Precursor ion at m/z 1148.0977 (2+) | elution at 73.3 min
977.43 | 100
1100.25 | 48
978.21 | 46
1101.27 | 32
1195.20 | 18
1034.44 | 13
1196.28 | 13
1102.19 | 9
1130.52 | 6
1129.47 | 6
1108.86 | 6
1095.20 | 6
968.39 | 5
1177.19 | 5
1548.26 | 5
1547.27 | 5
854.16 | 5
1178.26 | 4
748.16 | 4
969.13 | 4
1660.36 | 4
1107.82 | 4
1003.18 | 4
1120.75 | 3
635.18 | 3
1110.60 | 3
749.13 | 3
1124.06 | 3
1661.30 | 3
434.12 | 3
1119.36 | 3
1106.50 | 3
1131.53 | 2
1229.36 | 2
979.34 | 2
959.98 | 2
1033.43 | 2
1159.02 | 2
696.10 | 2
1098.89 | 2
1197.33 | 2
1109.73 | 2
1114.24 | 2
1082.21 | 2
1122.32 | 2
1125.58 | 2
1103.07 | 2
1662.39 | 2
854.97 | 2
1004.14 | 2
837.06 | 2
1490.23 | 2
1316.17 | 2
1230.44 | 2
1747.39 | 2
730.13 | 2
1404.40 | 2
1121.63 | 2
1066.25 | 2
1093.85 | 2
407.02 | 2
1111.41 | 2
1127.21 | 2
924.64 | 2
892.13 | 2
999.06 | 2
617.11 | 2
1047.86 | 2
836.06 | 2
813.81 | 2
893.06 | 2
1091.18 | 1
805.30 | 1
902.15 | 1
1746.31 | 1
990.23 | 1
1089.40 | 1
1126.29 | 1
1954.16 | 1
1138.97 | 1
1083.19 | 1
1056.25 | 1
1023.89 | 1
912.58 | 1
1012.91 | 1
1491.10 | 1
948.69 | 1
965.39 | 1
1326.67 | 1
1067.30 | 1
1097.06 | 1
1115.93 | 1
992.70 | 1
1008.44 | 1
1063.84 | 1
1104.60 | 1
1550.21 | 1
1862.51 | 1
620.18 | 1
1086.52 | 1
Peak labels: 434.12 y4, 696.10 y6 +FD, 1003.18 y9 +PPL, 1100.25 y10 +P, 1229.36 y11 +E, 1547.27 y15, 1660.36 y16 +L, 977.43 y19^2 +PPV, 1034.44 y20^2 +L, 635.18 b6, 748.16 b7 +L, 1195.20 b12, 968.39 y19-H2O^2, 1177.19 b12-H2O, 1004.14 y9 13C, 1101.27 y10 13C, 1178.26 b12-H2O 13C, 1196.28 b12 13C, 1230.44 y11 13C, 1548.26 y15 13C, 1661.30 y16 13C
Call: EVLPPVLGSSSEPPPLFDGTTR
P(correct): 99%
Other contenders: n/a
Modifications: none; Monoisotopic mass: 2294.1794 Da; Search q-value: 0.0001; Neutral mass: 2294.181 Da; Residues the ladder does not order: E1-V2, P4-V6, G8-S11, P14-L16, F17-D18, G19-R22

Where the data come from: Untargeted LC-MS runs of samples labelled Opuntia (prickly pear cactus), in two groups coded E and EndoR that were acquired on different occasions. Digestion was done with trypsin. Ion dissociation was performed by CID. Expect fragment mass errors of up to 0.5 m/z.